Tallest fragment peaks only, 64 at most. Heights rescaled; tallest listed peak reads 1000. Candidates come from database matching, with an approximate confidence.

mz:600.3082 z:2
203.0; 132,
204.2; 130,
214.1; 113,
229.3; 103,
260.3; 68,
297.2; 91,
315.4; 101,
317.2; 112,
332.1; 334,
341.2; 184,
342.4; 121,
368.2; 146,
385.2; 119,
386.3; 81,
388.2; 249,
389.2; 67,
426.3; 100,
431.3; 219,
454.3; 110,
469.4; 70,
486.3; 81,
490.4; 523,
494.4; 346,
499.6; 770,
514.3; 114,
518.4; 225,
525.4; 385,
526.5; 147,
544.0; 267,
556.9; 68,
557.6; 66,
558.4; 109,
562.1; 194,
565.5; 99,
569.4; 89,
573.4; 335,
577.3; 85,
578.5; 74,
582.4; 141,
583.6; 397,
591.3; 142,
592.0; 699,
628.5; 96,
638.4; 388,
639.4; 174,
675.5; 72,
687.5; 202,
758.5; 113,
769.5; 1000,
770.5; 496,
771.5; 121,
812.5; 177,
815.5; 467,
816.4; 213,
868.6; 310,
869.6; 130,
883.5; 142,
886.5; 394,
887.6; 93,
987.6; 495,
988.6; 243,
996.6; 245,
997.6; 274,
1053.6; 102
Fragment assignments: y(2) at 204.2, y(3) at 317.2, y(4) at 388.2, y(5) at 525.4, y(6) at 638.4, y(7) at 769.5, y(8) at 868.6, y(9) at 997.6, y(9)(2+) at 499.6, y(10)(2+) at 556.9, b(2) at 203.0, b(3) at 332.1, b(4) at 431.3, b(6) at 675.5, b(7) at 812.5, b(8) at 883.5, b(9) at 996.6, b(10) at 1053.6, precursor-H2O(2+) at 591.3, y(4) iso1 at 389.2, y(5) iso1 at 526.5, y(6) iso1 at 639.4, y(7) iso1 at 770.5, y(8) iso1 at 869.6
Putative IDs:
1. SDEVMIHALGK (0.99)
Mods: none; Formula: C51H86N14O17S; Theoretical neutral mass: 1198.6016 Da; Cleavages seen: 10 of 10; Protein match: Glutamine synthetase (HNR31_003263, A0A7W0C079); Residues: 401-411; Species: Thermaerobacillus caldiproteolyticus

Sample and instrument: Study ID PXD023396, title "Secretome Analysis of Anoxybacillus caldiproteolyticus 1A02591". Sample source (organism): Thermaerobacillus caldiproteolyticus. The protease used was trypsin. Mass spectrometer LTQ Orbitrap Elite, fragmentation CID. Fragment masses are of low resolution, good to about 0.5 m/z.